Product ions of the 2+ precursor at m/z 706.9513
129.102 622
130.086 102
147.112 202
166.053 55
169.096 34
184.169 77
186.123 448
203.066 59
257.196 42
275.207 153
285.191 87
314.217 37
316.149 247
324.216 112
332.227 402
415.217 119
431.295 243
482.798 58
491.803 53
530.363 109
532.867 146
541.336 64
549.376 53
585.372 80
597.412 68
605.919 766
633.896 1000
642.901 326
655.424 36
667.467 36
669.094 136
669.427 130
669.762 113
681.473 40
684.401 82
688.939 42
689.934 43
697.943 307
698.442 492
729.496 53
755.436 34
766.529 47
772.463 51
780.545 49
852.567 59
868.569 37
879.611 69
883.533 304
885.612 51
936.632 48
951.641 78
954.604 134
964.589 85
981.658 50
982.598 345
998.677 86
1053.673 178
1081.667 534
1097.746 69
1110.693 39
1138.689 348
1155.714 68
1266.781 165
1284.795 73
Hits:
- SDIVIRAKVVGKK	0.99
Mods: none | Molecular formula: C63H117N19O17 | Calculated monoisotopic mass: 1411.8875 Da | Error: +0.4 ppm | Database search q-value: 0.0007 | Protein match: Metalloproteinase inhibitor 3 (TIMP3, P35625)
Identified fragments:
129.10 → y1-H2O
130.09 → y1-NH3
147.11 → y1
186.12 → GK internal
203.07 → b2
257.20 → y2-H2O
275.21 → y2
285.19 → VGK internal
314.22 → y3-H2O
316.15 → b3
332.23 → y3
415.22 → b4
431.30 → y4
482.80 → b9-H2O²⁺
491.80 → b9²⁺
530.36 → y5
541.34 → b10²⁺
549.38 → y10²⁺
605.92 → y11²⁺
633.90 → b12²⁺
684.40 → b6
697.94 → precursor-H2O²⁺
698.44 → precursor-H2O²⁺ isotope
729.50 → y7
755.44 → b7
868.57 → y8-NH3
883.53 → b8
954.60 → a9
964.59 → b9-H2O
981.66 → y9-NH3
982.60 → b9
998.68 → y9
1053.67 → a10
1081.67 → b10
1097.75 → y10
1110.69 → a11
1138.69 → b11
1266.78 → b12

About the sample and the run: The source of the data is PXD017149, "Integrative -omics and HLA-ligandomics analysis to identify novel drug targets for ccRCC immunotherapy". The biological source of the sample is Homo sapiens. Experimental condition: material: tumor tissue; clinical group: clear cell renal cell carcinoma; extract: HLA class II peptides (Tü39 and L243 immunoprecipitation). No digest: the peptides were measured without adding a protease. Measured on LTQ Orbitrap (HCD).